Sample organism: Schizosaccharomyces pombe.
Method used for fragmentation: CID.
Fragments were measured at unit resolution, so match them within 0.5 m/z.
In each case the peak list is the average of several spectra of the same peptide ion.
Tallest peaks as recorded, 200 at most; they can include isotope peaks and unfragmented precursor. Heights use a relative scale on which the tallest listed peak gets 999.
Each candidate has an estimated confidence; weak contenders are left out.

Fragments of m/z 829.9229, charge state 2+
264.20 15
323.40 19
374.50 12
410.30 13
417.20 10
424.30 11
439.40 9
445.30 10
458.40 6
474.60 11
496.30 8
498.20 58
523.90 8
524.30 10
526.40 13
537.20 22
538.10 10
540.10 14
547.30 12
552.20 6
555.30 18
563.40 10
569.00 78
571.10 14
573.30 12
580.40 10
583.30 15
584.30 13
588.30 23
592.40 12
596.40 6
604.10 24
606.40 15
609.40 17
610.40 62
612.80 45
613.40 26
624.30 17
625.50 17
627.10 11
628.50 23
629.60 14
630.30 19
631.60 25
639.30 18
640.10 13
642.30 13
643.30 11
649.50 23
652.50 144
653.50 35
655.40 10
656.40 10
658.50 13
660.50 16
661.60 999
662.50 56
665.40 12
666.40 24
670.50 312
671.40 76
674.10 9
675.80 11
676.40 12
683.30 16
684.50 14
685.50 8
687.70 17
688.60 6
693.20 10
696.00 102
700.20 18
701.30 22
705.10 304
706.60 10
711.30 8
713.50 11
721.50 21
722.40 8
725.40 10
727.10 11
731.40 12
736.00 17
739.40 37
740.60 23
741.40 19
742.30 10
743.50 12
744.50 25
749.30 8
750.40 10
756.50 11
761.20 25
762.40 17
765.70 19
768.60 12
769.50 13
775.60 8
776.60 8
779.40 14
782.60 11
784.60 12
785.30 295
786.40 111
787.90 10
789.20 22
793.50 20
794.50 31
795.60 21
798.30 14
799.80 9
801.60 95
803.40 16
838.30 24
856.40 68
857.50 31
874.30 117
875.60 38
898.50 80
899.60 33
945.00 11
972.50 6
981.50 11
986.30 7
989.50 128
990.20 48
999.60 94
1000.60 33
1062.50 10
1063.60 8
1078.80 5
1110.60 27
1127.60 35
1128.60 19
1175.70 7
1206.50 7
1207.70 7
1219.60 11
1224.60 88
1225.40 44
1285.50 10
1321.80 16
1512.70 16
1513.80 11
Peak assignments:
* 670.50 = y6
* 785.30 = y7
* 898.50 = y8
* 999.60 = y9
* 1127.60 = y10
* 1224.60 = y11
* 612.80 = y11^2
* 661.60 = y12^2
* 705.10 = y13^2
* 761.20 = b7
* 874.30 = b8
* 989.50 = b9
* 1110.60 = y10-NH3
* 696.00 = y13-H2O^2
* 744.50 = b7-NH3
* 856.40 = b8-H2O
* 652.50 = y6-H2O or y12-H2O^2
* 671.40 = y6 13C
* 786.40 = y7 13C
* 899.60 = y8 13C
* 1000.60 = y9 13C
* 1128.60 = y10 13C
* 1225.40 = y11 13C
Peptide candidates: {"YSSPPQTIDPQANIK": "99%"}
Modified residues: none
Formula: C73H115N19O25
Calculated mass: 1657.8312 Da
Explained intensity: 61%
Residues the ladder does not order: Y1-S2, P10-K15